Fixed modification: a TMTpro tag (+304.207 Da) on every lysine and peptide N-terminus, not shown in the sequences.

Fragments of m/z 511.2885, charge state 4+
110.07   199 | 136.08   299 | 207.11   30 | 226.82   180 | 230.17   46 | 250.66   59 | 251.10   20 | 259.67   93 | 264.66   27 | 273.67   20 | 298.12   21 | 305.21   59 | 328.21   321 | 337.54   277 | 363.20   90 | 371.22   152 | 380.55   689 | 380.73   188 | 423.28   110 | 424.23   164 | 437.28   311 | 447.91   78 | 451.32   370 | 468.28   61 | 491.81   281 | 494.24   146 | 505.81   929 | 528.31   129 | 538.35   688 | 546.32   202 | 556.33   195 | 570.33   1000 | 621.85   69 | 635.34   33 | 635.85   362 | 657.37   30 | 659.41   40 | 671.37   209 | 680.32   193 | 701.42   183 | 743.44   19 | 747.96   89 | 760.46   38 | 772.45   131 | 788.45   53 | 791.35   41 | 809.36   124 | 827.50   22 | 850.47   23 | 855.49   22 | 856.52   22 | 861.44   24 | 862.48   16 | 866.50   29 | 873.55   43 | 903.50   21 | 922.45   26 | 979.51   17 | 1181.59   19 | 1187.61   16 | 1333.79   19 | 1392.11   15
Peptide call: IRGELHEMAYSK
Reliability: confident
Monoisotopic mass: 2041.1276 Da
Error: -1.3 ppm
Bonds covered: 8 of 11
Organism: Bdellovibrio bacteriovorus
Precursor neutral mass: 2041.125 Da
Order taken from the database: I1-E4
Fragment ions: 570.33 [b7 2+], 505.81 [b6 2+], 380.55 [b7 3+], 538.35 [y2], 451.32 [y1], 635.85 [b8 2+], 437.28 [b5 2+], 136.08 [Y immonium], 337.54 [b6 3+], 671.37 [b9 2+], 110.07 [H immonium], 380.73 [b4 2+], 701.42 [y3], 424.23 [b8 3+], 772.45 [y4], 447.91 [b9 3+], 305.21 [whole tag], 873.55 [b5], 760.46 [b4], 856.52 [b5-NH3], 251.10 [int(YS)], 743.44 [b4-NH3]

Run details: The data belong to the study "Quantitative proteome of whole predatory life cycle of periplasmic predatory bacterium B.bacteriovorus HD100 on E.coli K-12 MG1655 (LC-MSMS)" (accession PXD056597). Organism of origin: Bdellovibrio bacteriovorus HD100. Conditions of this sample: strain: HD100 and K-12 MG1655; material: cell pellet; genotype: wild type; medium: Ca/HEPES buffer. The digest was prepared with trypsin. MS/MS acquired on Orbitrap Fusion Lumos.